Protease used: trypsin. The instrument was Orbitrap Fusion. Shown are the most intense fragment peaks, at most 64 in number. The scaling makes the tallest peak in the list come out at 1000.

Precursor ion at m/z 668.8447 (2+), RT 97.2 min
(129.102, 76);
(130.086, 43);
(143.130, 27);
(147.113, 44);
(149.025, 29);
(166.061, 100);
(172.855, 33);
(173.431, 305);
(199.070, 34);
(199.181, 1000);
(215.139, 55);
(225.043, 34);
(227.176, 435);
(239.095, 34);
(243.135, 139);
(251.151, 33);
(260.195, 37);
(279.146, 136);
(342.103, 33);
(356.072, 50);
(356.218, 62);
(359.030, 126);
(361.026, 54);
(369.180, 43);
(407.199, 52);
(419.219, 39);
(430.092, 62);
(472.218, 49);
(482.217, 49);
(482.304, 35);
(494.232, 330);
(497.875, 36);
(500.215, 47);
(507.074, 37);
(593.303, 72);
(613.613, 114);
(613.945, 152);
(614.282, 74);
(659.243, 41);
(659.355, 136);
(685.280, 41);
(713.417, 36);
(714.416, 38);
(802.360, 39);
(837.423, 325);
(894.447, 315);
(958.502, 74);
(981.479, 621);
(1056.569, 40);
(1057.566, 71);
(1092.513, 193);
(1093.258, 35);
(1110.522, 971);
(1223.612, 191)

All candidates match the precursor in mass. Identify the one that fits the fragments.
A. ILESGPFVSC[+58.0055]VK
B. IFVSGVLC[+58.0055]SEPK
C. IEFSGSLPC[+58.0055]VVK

A = ILESGPFVSC[+58.0055]VK. How many b and y ions does each candidate match? 12 for A, 2 for B and 3 for C.

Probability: 99%
Ions assigned: 147.113 y1 +K, 407.199 y3 +C[+58.0055]V, 494.232 y4 +S, 593.303 y5 +V, 837.423 y7 +PF, 419.219 y7(2+), 894.447 y8 +G, 981.479 y9 +S, 1110.522 y10 +E, 1223.612 y11 +L, 227.176 b2 +IL, 356.218 b3 +E, 129.102 y1-H2O, 130.086 y1-NH3, 1092.513 y10-H2O, 199.181 a2, 215.139 internal LE-CO, 243.135 internal LE